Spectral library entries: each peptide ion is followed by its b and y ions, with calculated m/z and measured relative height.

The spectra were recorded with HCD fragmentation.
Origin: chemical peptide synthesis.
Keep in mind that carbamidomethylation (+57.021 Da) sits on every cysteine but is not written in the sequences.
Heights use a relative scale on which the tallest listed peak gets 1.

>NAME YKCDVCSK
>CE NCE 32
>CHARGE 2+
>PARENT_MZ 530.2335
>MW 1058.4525
768.302 1.00 = y6
147.113 0.43 = y1
448.702 0.41 = y7²⁺
292.166 0.25 = b2
493.244 0.20 = y4
394.175 0.20 = y3
608.271 0.19 = y5
234.145 0.11 = y2
896.396 0.10 = y7
//

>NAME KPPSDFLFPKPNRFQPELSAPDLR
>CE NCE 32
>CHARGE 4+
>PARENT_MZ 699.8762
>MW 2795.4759
288.203 1.00 = y2
820.431 0.64 = y14²⁺
933.005 0.57 = y16²⁺
226.155 0.42 = b2
890.134 0.37 = y23³⁺
857.783 0.27 = y22³⁺
658.352 0.17 = y6
175.119 0.17 = y1
785.419 0.16 = b7
1006.539 0.14 = y17²⁺
932.488 0.14 = b8
672.335 0.12 = b6
500.283 0.09 = y4
771.436 0.08 = y7
997.531 0.08 = y9
671.362 0.08 = y17³⁺
900.479 0.06 = y8
900.483 0.06 = b15²⁺
622.339 0.06 = y16³⁺
1029.540 0.06 = b9
571.320 0.06 = y5
1013.531 0.05 = b17²⁺
250.645 0.04 = y4²⁺
825.432 0.04 = y21³⁺
403.230 0.04 = y3
758.079 0.03 = y19³⁺
515.274 0.03 = b9²⁺
//

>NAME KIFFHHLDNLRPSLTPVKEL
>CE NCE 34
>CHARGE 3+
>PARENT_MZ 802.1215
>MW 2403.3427
389.239 1.00 = y3
910.502 0.74 = b15²⁺
673.382 0.66 = b5
1008.555 0.64 = y17²⁺
1008.562 0.64 = b17²⁺
132.102 0.33 = y1
959.028 0.29 = b16²⁺
810.441 0.27 = b6
859.978 0.24 = b14²⁺
711.394 0.22 = b11²⁺
585.361 0.19 = y5
1038.552 0.16 = b8
536.323 0.15 = b4
1072.610 0.13 = b18²⁺
242.186 0.11 = b2
923.525 0.11 = b7
935.021 0.11 = y16²⁺
866.491 0.11 = y15²⁺
803.436 0.09 = b13²⁺
741.420 0.09 = y13²⁺
261.145 0.05 = y2
1082.089 0.05 = y18²⁺
983.577 0.05 = y9
576.801 0.04 = b9²⁺
1481.832 0.03 = y13
488.308 0.03 = y4
492.292 0.03 = y9²⁺
633.343 0.03 = b10²⁺
405.724 0.03 = b6²⁺
//

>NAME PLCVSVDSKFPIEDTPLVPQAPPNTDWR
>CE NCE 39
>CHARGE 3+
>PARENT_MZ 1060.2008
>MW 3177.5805
361.198 1.00 = y2
1181.570 0.72 = y10
211.144 0.50 = b2
371.175 0.48 = b3
885.421 0.45 = y7
956.458 0.17 = y8
175.119 0.15 = y1
470.243 0.13 = b4
788.369 0.12 = y6
557.275 0.10 = b5
771.371 0.09 = b7
443.214 0.07 = y7²⁺
1133.566 0.07 = b10
1490.775 0.07 = y13
986.498 0.05 = b9
1280.638 0.05 = y11
1084.517 0.04 = y9
656.344 0.03 = b6
577.273 0.03 = y4
691.316 0.03 = y5
476.225 0.03 = y3
1393.722 0.03 = y12
394.688 0.02 = y6²⁺
591.289 0.02 = y10²⁺
858.403 0.02 = b8
//